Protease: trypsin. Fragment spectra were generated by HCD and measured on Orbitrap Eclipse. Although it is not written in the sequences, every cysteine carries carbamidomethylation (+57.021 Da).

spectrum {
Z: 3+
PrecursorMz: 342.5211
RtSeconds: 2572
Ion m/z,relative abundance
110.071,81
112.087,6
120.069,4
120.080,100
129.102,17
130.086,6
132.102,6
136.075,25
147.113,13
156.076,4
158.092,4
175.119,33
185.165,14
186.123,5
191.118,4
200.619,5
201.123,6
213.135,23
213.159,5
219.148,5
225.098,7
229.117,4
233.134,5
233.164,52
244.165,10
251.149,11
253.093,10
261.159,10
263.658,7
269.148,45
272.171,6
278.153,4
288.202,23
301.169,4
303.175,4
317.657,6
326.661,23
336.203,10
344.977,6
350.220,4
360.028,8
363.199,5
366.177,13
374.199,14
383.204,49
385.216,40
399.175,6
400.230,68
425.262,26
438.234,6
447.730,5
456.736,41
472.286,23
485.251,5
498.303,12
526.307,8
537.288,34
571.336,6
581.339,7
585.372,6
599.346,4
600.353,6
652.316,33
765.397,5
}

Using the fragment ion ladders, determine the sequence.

Neutral mass 1024.541 Da (precursor m/z 342.5211, 3+).

y ions read from the C-terminal end; the starting point is water plus a proton (19.018):
y1 175.119: +156.101 = R
y2 303.175: +128.056 = Q
y3 400.230: +97.055 = P
y4 537.288: +137.058 = H
y5 652.316: +115.028 = D
y6 765.397: +113.081 = L/I
From the end of the y ladder to the whole peptide (MH+): 260.15 = maybe F + L/I; order not shown

Sequence with mass gaps: [260.15 Da]LDHPQR. Mass does not tell L from I, so L stands for either.

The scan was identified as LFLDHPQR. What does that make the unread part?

The gap of 260.15 is LF, calculated 260.152.
Peptide mass: 1024.545 Da (calculated).

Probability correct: 99%
Ion assignments:
mz,ion
110.071,immonium H
112.087,immonium R-NH3
120.080,immonium F
158.092,y1-NH3
175.119,y1
200.619,y3²⁺
201.123,int LD-CO
225.098,int DH-CO
229.117,int LD
233.164,a2
253.093,int DH
261.159,b2
269.148,y4²⁺
303.175,y2
317.657,y5-H2O²⁺
326.661,y5²⁺
366.177,int LDH
374.199,y6-H2O²⁺
383.204,y6²⁺
400.230,y3
447.730,y7-H2O²⁺
456.736,y7²⁺
537.288,y4
652.316,y5
765.397,y6
Probable second peptide in the scan: RLDLTHLR (3+, m/z 341.87): y2 288.202, b3 385.216, y3 425.262, b4 498.303, y4 526.307, b5 599.346